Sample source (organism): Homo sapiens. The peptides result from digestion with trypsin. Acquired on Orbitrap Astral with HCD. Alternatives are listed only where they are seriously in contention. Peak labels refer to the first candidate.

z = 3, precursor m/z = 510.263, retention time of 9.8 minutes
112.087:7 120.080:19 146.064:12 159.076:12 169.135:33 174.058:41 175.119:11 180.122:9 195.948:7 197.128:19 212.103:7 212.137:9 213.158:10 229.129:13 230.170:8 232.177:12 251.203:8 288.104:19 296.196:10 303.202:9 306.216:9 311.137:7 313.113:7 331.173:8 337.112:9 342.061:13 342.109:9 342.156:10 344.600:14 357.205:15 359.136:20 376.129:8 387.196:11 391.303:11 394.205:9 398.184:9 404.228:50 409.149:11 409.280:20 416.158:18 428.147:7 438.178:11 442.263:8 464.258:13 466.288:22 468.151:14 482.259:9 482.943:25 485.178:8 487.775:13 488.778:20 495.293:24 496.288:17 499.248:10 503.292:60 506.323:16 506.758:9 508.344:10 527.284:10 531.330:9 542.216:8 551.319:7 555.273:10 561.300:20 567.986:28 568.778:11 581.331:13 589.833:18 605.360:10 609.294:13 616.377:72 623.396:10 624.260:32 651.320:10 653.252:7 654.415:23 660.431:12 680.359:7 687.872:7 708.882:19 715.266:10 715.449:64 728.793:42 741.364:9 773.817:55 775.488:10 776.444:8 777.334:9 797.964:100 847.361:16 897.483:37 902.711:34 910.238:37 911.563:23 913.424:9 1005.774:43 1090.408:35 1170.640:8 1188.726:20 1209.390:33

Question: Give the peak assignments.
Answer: 175.119 (y1+ +R) | 404.228 (y4+ +SAA) | 503.292 (y5+ +V) | 616.377 (y6+ +I) | 715.449 (y7+ +V) | 911.563 (y9+ +PV) | 1170.640 (y12+ +GSD) | 174.058 (b1+ +[Acetyl]-M) | 288.104 (b2+ +N) | 359.136 (b3+ +A) | 416.158 (b4+ +G) | 715.266 (b7+ +SDP) | 913.424 (b9+ +VV) | 229.129 (y2-NH3+) | 387.196 (y4-NH3+) | 342.109 (b3-NH3+) | 485.178 (b5-H2O+) | 146.064 (a1+) | 296.196 (internal PVV) | 409.280 (internal PVVI) | 112.087 (immonium R-NH3)

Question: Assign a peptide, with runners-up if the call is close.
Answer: [Acetyl]-MNAGSDPVVIVSAAR [secure, 99%]

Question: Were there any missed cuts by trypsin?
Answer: No missed sites.

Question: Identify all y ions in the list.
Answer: y1, y4, y5, y6, y7, y9 and y12.